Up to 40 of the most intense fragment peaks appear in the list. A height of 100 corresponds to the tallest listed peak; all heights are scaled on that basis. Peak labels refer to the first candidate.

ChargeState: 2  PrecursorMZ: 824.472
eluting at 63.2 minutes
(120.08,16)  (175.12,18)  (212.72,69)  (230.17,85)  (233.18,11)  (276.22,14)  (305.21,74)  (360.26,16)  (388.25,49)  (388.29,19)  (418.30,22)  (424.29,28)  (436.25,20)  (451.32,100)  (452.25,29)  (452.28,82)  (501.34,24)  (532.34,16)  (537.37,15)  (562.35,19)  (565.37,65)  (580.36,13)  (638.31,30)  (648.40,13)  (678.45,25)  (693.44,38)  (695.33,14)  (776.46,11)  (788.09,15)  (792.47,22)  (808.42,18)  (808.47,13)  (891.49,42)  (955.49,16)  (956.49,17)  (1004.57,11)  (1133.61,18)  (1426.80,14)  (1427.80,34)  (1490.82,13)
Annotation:
| m/z | ion |
|---|---|
| 120.08 | imm. F |
| 305.21 | intact tag |
| 451.32 | y1 |
| 452.25 | b1 |
| 501.34 | b2-CH4SO |
| 562.35 | y2-H2O |
| 580.36 | y2 |
| 648.40 | b3-CH4SO |
| 693.44 | y3 |
| 776.46 | b4-CH4SO |
| 792.47 | p-CH4SO++ |
| 808.47 | y4 |
| 891.49 | b5-CH4SO |
| 955.49 | b5 |
| 956.49 | b5 isotope |
| 1004.57 | b6-CH4SO |
| 1133.61 | b7-CH4SO |
Possible sequences:
1. (+304.21)-M(+15.99)LFQDLEK(+304.21) (0.90)
PTMs: a TMTpro tag on the N-terminus, oxidation on M1 and a TMTpro tag on K8
Molecular formula: C62[13C]14H124N12[15N]4O21S
Monoisotopic mass: 1646.9199 Da
Explained intensity: 41%
Bonds covered: 5 of 7
Organism: Rattus norvegicus
Residues the ladder does not order: L2-Q4

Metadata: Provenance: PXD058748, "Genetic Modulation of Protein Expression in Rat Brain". Species: Rattus norvegicus. Conditions of this sample: material: whole brain. The proteins underwent trypsin digestion. Spectra were acquired by HCD fragmentation; the instrument was Orbitrap Fusion.